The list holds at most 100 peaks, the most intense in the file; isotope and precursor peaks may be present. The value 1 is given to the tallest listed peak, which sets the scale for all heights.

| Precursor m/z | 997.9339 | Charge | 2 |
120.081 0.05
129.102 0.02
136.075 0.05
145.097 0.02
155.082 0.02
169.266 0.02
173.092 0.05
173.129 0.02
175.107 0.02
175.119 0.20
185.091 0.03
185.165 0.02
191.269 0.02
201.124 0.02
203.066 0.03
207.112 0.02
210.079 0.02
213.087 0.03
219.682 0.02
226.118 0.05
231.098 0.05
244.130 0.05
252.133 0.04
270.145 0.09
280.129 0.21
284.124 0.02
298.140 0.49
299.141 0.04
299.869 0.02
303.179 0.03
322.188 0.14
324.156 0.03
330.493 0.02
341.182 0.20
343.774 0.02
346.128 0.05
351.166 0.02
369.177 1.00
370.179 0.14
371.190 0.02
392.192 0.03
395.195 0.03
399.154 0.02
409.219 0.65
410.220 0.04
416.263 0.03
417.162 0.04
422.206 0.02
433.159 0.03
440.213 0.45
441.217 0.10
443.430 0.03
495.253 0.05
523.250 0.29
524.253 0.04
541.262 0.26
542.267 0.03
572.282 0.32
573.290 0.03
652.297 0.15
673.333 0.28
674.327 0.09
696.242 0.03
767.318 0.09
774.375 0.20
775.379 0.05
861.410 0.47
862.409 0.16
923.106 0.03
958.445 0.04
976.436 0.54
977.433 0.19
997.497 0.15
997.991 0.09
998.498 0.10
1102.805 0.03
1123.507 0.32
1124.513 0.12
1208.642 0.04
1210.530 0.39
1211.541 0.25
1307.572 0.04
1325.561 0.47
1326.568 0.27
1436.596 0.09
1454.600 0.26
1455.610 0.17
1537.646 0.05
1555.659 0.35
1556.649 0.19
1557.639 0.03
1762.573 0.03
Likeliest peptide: [-17.0265]-QSVAATEDSFDSTTYSFR [very strong]
Monoisotopic mass: 1993.8541 Da | Precursor error: -0.4 ppm | Intensity explained: 89% | Cleavages seen: 15 of 17 | From protein: E3 ubiquitin-protein ligase ZNRF4 (ZNRF4, Q8WWF5) | Precursor neutral mass: 1993.853 Da | Residues whose order the peaks leave open: Q1-V3
Peak annotations: 120.08 -> imm. F, 136.08 -> imm. Y, 145.10 -> internal AT-CO, 155.08 -> internal AT-H2O, 173.09 -> internal AT, 175.12 -> y1, 203.07 -> internal DS, 213.09 -> internal TE-H2O, 226.12 -> internal AAT-H2O, 231.10 -> internal TE, 244.13 -> internal AAT, 270.15 -> a3, 280.13 -> b3-H2O, 298.14 -> b3, 299.14 -> b3 iso1, 322.19 -> y2, 341.18 -> a4, 351.17 -> b4-H2O, 369.18 -> b4, 370.18 -> b4 iso1, 392.19 -> y3-NH3, 409.22 -> y3, 410.22 -> y3 iso1, 417.16 -> internal ATED, 422.21 -> b5-H2O, 433.16 -> internal TEDS, 440.21 -> b5, 441.22 -> b5 iso1, 523.25 -> b6-H2O, 524.25 -> b6-H2O iso1, 541.26 -> b6, 542.27 -> b6 iso1, 572.28 -> y4, 573.29 -> y4 iso1, 652.30 -> b7-H2O, 673.33 -> y5, 767.32 -> b8-H2O, 774.38 -> y6, 775.38 -> y6 iso1, 861.41 -> y7, 862.41 -> y7 iso1, 976.44 -> y8, 977.43 -> y8 iso1, 1123.51 -> y9, 1124.51 -> y9 iso1, 1210.53 -> y10, 1211.54 -> y10 iso1, 1325.56 -> y11, 1326.57 -> y11 iso1, 1436.60 -> y12-H2O, 1454.60 -> y12, 1455.61 -> y12 iso1, 1537.65 -> y13-H2O, 1555.66 -> y13, 1556.65 -> y13 iso1, 1557.64 -> y13 iso2

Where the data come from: Origin (species): Homo sapiens. Digest: trypsin. Fragmentation | HCD.